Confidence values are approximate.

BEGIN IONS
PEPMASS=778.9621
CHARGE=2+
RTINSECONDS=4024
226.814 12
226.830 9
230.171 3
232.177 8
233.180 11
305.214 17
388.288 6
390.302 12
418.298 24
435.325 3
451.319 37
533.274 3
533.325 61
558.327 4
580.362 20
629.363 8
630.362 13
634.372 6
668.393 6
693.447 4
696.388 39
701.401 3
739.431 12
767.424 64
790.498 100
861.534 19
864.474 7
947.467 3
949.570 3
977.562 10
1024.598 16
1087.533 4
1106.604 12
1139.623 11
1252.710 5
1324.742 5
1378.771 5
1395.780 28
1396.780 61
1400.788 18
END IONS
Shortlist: {"[TMTpro]-LDYAPIEK[TMTpro]": "99%"}
Modifications: a TMTpro tag on the N-terminus and a TMTpro tag on K8; Formula: C60[13C]14H119N11[15N]4O20; Calculated monoisotopic mass: 1555.9107 Da; Bond coverage: 7 of 7; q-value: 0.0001; Precursor neutral mass: 1555.910 Da; Order taken from the database: none
Peaks accounted for:
| m/z | ion |
|---|---|
| 451.319 | y1+ |
| 580.362 | y2+ |
| 693.447 | y3+ |
| 790.498 | y4+ |
| 861.534 | y5+ |
| 1024.598 | y6+ |
| 1139.623 | y7+ |
| 418.298 | b1+ |
| 533.325 | b2+ |
| 696.388 | b3+ |
| 767.424 | b4+ |
| 864.474 | b5+ |
| 977.562 | b6+ |
| 1106.604 | b7+ |
| 390.302 | a1+ |
| 668.393 | a3+ |
| 739.431 | a4+ |
| 949.570 | a6+ |
| 305.214 | tag ion |

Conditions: Proteins were cut into peptides with trypsin. Data acquired on Orbitrap Fusion Lumos.